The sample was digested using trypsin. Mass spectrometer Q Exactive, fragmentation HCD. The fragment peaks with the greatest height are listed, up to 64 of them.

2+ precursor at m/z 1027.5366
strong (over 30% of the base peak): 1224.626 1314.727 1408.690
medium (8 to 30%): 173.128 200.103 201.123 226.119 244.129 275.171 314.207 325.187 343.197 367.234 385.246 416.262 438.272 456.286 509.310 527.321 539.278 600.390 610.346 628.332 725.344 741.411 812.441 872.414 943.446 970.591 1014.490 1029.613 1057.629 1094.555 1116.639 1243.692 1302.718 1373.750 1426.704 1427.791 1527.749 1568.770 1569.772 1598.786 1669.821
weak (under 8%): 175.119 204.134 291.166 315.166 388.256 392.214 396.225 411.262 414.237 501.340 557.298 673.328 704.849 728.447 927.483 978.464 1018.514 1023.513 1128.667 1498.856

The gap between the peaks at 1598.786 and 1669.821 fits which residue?
The gap amounts to 71.035; the matching residue is alanine (A) at residue mass 71.037.

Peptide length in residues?
The peptide has 20 residues.

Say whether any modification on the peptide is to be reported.
Yes, the peptide is modified: oxidation on W8.

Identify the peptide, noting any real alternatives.
SLLAAATW(+15.99)PLAAFGEFTSGK
Probability: 0.90

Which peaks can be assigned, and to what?
204.134 y(2); 291.166 y(3); 392.214 y(4); 539.278 y(5); 725.344 y(7); 872.414 y(8); 943.446 y(9); 1014.490 y(10); 1224.626 y(12); 1426.704 y(13); 1527.749 y(14); 1598.786 y(15); 1669.821 y(16); 201.123 b(2); 314.207 b(3); 385.246 b(4); 456.286 b(5); 527.321 b(6); 1408.690 y(13)-18; 704.849 y(13)-18(2+); 367.234 b(4)-18; 438.272 b(5)-18; 509.310 b(6)-18; 173.128 a(2); 226.119 internal AAT-18; 244.129 internal AAT; 315.166 internal AAAT

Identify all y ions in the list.
y2, y3, y4, y5, y7, y8, y9, y10, y12, y13, y14, y15 and y16.

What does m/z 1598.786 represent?
The m/z 1598.786 peak is y(15), meaning the last 15 residues (ATWPLAAFGEFTSGK), charge 1+.

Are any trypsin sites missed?
None.